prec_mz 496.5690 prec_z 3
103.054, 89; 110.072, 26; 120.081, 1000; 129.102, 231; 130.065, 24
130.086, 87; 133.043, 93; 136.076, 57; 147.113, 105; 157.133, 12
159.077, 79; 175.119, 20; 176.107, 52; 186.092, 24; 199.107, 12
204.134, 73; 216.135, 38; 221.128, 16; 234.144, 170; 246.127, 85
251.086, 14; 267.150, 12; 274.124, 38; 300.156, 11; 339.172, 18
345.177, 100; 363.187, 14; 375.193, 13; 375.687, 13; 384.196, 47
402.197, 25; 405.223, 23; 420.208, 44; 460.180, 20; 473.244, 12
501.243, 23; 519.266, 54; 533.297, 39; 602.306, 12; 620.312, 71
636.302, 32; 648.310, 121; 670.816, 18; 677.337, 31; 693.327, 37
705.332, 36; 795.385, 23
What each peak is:
* 120.08 = Imm-F
* 129.10 = y1-H2O
* 234.14 = y2
* 648.31 = b5
* 147.11 = y1
* 133.04 = Imm-C(cam)
* 130.09 = y1-NH3
* 246.13 = internal-C[Carbamidomethyl]L-CO
* 620.31 = a5
* 519.27 = b4
* 420.21 = y3
* 533.30 = y4
* 216.14 = y2-H2O
* 274.12 = internal-C[Carbamidomethyl]L
* 693.33 = y5
* 402.20 = y3-H2O
* 501.24 = internal-TRNE
* 795.39 = b6
* 405.22 = b3
* 670.82 = y10^2
* 221.13 = a2
* 267.15 = y4^2
* 300.16 = internal-LE[Carbamidomethyl]
Peptide candidates:
  FTRNEFC[Carbamidomethyl]LE[Carbamidomethyl]SK	75%
Precursor neutral mass: 1486.685 Da

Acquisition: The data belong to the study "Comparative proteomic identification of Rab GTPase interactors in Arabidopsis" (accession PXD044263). Derived from Arabidopsis thaliana. Sample details: strain: Col-0; material: roots; treatment: naphthyl acetic acid; dose: 5 µM; time: 3 days after treatment (17 days growth); medium: 0.3x Murashige and Skoog, 1% sucrose, liquid; extract: anti-GFP co-immunoprecipitation of crosslinked microsomes. Protease used: trypsin. MS/MS acquired on Q Exactive.